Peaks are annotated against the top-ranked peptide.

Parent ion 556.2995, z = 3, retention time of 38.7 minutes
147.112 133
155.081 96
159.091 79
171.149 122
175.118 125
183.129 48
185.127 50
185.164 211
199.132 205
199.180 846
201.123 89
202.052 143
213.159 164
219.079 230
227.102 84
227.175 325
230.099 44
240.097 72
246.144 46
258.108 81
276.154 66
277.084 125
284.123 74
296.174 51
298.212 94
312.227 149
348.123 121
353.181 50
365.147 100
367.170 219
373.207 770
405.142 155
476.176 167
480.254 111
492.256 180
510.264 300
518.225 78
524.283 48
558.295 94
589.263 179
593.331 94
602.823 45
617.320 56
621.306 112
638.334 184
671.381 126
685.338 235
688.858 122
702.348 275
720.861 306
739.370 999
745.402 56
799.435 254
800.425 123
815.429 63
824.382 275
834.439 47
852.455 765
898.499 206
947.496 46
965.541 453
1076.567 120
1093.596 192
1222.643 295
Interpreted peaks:
| m/z | ion |
|---|---|
| 147.11 | y(1) |
| 276.15 | y(2) |
| 373.21 | y(3) |
| 510.26 | y(4) |
| 739.37 | y(6) |
| 852.46 | y(7) |
| 965.54 | y(8) |
| 1093.60 | y(9) |
| 1222.64 | y(10) |
| 685.34 | y(11)(2+) |
| 720.86 | y(12)(2+) |
| 227.18 | b(2) |
| 298.21 | b(3) |
| 702.35 | b(6) |
| 815.43 | b(7) |
| 492.26 | y(4)-H2O |
| 834.44 | y(7)-H2O |
| 1076.57 | y(9)-NH3 |
| 602.82 | y(10)-H2O(2+) |
| 688.86 | y(12)-CH4SO(2+) |
| 199.18 | a(2) |
| 185.13 | internal-LA |
| 219.08 | internal-AM(ox) |
| 227.10 | internal-PE |
| 240.10 | internal-EQ-H2O |
| 258.11 | internal-EQ |
| 277.08 | internal-M(ox)E |
| 348.12 | internal-AM(ox)E |
| 367.17 | internal-TQH |
| 405.14 | internal-M(ox)EQ |
| 476.18 | internal-AM(ox)EQ |
| 480.25 | internal-LTQH |
| 518.23 | internal-M(ox)EQL |
Match: LLAM(ox)EQLLTQHPEK
Estimated confidence: 0.99
Mods: oxidation on M4; Intensity explained: 69%; Cleavages seen: 11 of 13; Protein match: Alpha,alpha-trehalose-phosphate synthase [UDP-forming] 5 (TPS5, O23617); Position in protein: 353-366; Measured neutral mass: 1665.877 Da; Residues whose order the peaks leave open: T9-Q10

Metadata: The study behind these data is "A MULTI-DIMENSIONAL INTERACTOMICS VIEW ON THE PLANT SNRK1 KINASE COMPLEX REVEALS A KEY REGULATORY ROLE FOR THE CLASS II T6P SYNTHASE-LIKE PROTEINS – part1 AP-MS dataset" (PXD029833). Biological source: Arabidopsis thaliana. Enzyme: trypsin.